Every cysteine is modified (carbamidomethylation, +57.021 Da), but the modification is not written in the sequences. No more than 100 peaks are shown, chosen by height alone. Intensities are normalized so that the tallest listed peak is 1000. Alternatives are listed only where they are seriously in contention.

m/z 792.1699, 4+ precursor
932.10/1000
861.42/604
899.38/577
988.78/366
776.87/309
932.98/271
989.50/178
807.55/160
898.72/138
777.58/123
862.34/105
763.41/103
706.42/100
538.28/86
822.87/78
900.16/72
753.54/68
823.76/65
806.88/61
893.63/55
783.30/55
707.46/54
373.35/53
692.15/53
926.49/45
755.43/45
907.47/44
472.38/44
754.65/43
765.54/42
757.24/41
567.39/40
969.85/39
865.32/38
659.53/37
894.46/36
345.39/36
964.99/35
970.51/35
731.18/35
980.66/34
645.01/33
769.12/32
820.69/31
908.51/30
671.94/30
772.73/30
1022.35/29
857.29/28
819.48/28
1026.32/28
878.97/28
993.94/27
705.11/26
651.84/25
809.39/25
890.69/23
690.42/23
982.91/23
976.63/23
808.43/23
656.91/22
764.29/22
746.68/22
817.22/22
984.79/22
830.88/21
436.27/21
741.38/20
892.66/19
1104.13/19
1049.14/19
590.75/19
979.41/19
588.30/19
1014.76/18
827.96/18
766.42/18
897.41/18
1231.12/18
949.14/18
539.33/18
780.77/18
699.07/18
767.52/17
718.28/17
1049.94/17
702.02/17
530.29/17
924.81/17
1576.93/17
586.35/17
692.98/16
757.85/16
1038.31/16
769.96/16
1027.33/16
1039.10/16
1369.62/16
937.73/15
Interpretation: TTGIVLDSGDGVTHTVPIYEGYALPHAILR
Certainty: 0.70
Could also be: TTGIVLDSGDGVTHTVPIYEGYALPHAIIR, probability 0.30
These differ only by I and L, which have the same mass.
Precursor neutral mass: 3164.650 Da
Peak labels for the first candidate: y26+++ (932.10); y24+++ (861.42); y28+++ (988.78); b16++ (777.58); y6 (706.42); y6 isotope (707.46); b4 (373.35); b6-H2O (567.39); y7 (819.48); y18++ (1026.32); y8 (890.69)

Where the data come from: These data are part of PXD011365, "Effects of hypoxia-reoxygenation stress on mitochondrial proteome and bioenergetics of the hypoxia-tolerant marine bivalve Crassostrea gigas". Species of origin: Magallana gigas. Recorded for this sample: material: gill mitochondria; extract: phosphoprotein-enriched mitochondrial proteins. The protease used was trypsin. Low-resolution MS/MS; allow 0.5 m/z on fragment masses.